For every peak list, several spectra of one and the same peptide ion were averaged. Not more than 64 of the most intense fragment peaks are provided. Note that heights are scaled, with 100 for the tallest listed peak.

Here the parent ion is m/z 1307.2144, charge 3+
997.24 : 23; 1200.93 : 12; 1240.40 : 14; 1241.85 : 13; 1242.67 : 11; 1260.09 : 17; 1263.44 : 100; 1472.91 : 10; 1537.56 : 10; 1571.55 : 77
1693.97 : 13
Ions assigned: {"y(27)++": 1693.97, "y(12)-H2O+": 1472.91, "y(26)-H3PO4++": 1571.55}
Proposed peptide: (+42.01)-MDMNFGFC(+57.02)DDNFFEQGHKS(+79.97)TDKEEIEELTKR (very low); alternatively (+42.01)-MDMNFGFC(+57.02)DDNFFEQGHKSTDKEEIEELT(+79.97)KR (very low); alternatively (+42.01)-MDMNFGFC(+57.02)DDNFFEQGHKST(+79.97)DKEEIEELTKR (very low)
Too few site-determining ions to place the modification firmly.

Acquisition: This sample is of Plasmodium falciparum origin. Fragmentation mode: CID. Fragments were measured at unit resolution, so match them within 0.5 m/z.